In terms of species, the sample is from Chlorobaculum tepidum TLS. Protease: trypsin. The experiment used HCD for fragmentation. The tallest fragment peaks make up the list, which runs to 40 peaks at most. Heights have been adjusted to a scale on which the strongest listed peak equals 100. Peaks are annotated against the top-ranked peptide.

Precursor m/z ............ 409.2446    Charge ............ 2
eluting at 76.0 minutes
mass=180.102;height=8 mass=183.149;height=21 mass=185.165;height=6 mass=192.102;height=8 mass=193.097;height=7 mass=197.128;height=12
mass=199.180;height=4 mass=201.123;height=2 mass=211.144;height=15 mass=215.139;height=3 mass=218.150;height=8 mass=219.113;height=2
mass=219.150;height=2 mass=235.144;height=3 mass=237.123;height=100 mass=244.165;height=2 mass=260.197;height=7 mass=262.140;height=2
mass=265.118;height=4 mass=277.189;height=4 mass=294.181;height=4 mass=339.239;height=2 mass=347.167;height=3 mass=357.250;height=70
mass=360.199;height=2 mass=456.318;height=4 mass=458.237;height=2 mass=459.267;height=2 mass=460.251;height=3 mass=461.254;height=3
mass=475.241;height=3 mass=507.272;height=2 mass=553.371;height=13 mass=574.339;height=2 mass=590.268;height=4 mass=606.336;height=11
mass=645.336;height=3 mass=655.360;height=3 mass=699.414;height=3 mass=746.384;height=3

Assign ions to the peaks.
{"260.20": "y2", "357.25": "y3", "456.32": "y4", "553.37": "y5", "277.19": "y5++", "265.12": "b2", "339.24": "y3-H2O", "699.41": "y6-NH3", "237.12": "a2", "183.15": "internal PI-CO", "197.13": "internal PV", "211.14": "internal PI", "294.18": "internal PVP"}

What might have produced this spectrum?
#1 TYPVPIK - 95%

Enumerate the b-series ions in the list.
b2.

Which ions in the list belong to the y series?
y2, y3, y4 and y5.

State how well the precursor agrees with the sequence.
We calculate m/z 409.2445, so the error is +0.1 ppm.